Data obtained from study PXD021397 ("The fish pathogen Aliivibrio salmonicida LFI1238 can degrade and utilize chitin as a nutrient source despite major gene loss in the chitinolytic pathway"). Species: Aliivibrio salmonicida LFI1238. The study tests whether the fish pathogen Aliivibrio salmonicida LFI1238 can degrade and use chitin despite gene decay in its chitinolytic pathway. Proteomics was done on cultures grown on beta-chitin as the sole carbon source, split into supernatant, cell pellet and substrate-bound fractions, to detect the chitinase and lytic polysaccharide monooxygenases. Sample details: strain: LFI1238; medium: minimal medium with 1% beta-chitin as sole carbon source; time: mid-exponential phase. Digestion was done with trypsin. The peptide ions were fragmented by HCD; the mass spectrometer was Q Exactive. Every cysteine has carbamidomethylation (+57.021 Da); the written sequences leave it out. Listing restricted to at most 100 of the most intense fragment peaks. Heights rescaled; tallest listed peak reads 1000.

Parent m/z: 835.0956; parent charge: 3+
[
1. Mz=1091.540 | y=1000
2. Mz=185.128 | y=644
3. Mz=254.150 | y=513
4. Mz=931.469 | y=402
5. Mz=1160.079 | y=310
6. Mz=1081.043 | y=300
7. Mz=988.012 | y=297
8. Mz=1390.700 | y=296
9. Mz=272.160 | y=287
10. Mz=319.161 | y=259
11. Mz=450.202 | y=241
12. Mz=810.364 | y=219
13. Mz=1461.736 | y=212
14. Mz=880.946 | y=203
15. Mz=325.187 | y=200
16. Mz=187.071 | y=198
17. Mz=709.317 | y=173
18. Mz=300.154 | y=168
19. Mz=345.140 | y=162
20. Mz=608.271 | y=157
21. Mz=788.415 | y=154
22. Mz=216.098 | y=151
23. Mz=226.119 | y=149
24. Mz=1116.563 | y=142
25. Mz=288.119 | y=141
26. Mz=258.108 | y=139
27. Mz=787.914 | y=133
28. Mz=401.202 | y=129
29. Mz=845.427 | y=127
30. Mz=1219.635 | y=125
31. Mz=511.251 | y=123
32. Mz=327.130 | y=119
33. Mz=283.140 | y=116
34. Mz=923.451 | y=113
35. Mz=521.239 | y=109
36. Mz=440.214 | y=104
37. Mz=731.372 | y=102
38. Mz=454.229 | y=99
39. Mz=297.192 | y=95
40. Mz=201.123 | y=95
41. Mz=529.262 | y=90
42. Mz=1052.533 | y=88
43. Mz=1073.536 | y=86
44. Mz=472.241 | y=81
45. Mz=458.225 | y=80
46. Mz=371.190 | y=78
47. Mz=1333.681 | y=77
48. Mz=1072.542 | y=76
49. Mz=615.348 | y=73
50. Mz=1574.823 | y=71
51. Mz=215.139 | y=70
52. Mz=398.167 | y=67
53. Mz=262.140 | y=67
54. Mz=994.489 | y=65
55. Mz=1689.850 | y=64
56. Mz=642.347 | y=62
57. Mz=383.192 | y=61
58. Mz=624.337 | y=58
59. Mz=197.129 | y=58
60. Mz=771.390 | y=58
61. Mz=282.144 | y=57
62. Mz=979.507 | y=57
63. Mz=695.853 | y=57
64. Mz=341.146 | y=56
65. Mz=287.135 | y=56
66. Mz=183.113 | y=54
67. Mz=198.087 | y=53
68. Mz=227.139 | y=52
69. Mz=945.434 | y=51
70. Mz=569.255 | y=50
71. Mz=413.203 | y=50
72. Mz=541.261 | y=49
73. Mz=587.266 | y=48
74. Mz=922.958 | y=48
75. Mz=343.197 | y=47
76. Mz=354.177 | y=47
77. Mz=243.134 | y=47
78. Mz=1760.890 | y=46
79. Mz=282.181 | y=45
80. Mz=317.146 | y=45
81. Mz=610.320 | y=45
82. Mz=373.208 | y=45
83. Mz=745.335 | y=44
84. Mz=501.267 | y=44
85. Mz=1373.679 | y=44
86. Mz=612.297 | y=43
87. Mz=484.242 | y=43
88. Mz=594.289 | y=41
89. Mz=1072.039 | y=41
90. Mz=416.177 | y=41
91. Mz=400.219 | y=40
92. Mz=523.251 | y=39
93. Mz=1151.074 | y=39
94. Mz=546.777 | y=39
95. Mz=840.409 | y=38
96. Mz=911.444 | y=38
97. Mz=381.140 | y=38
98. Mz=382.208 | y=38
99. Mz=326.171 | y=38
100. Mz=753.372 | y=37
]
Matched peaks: {"1091.540": "y11", "185.128": "b2", "254.150": "b3-H2O", "931.469": "y19^2", "1160.079": "y24^2", "1081.043": "y22^2", "988.012": "y20^2", "1390.700": "y14", "272.160": "b3", "319.161": "y3", "450.202": "y4", "810.364": "y8", "1461.736": "y15", "880.946": "y18^2", "325.187": "b4-H2O", "187.071": "int(GE)", "709.317": "y7", "300.154": "int(GEL)", "345.140": "int(SAGE)", "608.271": "y6", "788.415": "y16^2+i", "216.098": "int(SAG)", "1116.563": "y23^2", "288.119": "int(TAD)", "258.108": "int(AGE)", "787.914": "y16^2", "401.202": "int(GELT)", "845.427": "y17^2", "1219.635": "y12", "511.251": "b6-H2O", "923.451": "y9", "521.239": "y5", "731.372": "y15^2", "297.192": "int(KPA)", "201.123": "int(LS)", "529.262": "b6", "1052.533": "y21^2", "1073.536": "y11-H2O", "371.190": "int(AGEL)", "1333.681": "y13", "1072.542": "y22-H2O^2+i", "1574.823": "y16", "215.139": "int(LT)", "262.140": "y2", "994.489": "y10", "1689.850": "y17", "642.347": "b7", "624.337": "b7-H2O", "197.129": "int(LT-H2O)", "282.144": "int(GEL-H2O)", "979.507": "y20-NH3^2", "695.853": "y14^2", "183.113": "int(LS-H2O)", "198.087": "int(SAG-H2O)", "922.958": "y19-NH3^2", "343.197": "b4", "243.134": "int(EL)", "1760.890": "y18", "282.181": "int(PAL)", "610.320": "y12^2", "501.267": "a6", "1373.679": "y14-NH3", "1072.039": "y22-H2O^2", "400.219": "b5", "1151.074": "y24-H2O^2", "911.444": "b10-H2O", "382.208": "b5-H2O"}
Call: ALSAGELTADLAGNKPALTTSAMGDK, near certain, 99%
PTMs: none; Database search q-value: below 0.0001; Source protein: 3-isopropylmalate dehydrogenase (leuB, B6ELJ9); Position in protein: 330-355; Measured neutral mass: 2502.265 Da; Order not shown by the fragments: A1-L2, D25-K26